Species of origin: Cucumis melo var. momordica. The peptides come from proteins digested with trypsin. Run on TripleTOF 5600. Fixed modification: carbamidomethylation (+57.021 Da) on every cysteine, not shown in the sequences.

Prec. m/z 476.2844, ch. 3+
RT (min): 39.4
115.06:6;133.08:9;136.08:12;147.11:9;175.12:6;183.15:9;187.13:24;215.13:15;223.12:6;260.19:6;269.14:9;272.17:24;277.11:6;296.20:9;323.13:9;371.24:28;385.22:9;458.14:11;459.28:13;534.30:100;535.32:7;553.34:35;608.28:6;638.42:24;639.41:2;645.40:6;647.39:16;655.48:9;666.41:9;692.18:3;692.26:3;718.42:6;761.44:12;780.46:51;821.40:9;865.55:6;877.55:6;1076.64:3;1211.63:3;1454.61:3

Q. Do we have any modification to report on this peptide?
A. Modifications to report: none.

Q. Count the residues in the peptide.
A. A total of 13 residues.

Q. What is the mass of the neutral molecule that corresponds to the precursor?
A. The expression (m/z − 1.00728) × 3 evaluates to 1425.831 Da.

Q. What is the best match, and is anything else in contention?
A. LPVVSGLNIYVPR
Match probability: 0.99

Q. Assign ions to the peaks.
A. 136.08 immonium Y, 175.12 y_1, 183.15 a_2, 272.17 y_2, 296.20 internal PVV, 371.24 y_3, 534.30 y_4, 535.32 b_6-H2O, 553.34 b_6, 638.42 a_7, 647.39 y_5, 666.41 b_7, 761.44 y_6, 780.46 b_8

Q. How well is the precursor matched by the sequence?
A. Theoretical m/z = 476.2854, thus error = -2.1 ppm.